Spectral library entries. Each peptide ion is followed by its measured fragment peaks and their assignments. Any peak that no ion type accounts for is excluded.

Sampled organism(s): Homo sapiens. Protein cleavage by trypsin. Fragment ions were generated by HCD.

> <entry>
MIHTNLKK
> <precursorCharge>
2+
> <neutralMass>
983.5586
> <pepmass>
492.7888
mass;rel. int.;Ion
110.072;276;imm. H
129.103;679;y1-18
130.087;239;y1-17
147.113;452;y1
216.099;68;int TN
217.138;981;a2
239.115;99;int HT
245.133;121;b2
251.151;71;int IH
275.209;117;y2
329.183;77;int TNL
361.721;456;y6-18(2+)
364.181;90;b3-18
370.726;999;y6(2+)
382.193;280;b3
418.264;74;y7-18(2+)
427.269;127;y7(2+)
466.245;243;int IHTN
483.240;80;b4
483.782;175;parent-18(2+)
502.336;113;y4
579.275;91;b5-18
597.286;181;b5
603.385;460;y5
682.376;75;a6
692.355;93;b6-18
710.369;182;b6
722.433;136;y6-18
740.444;840;y6
838.463;76;b7
853.529;114;y7
Conf.: 99%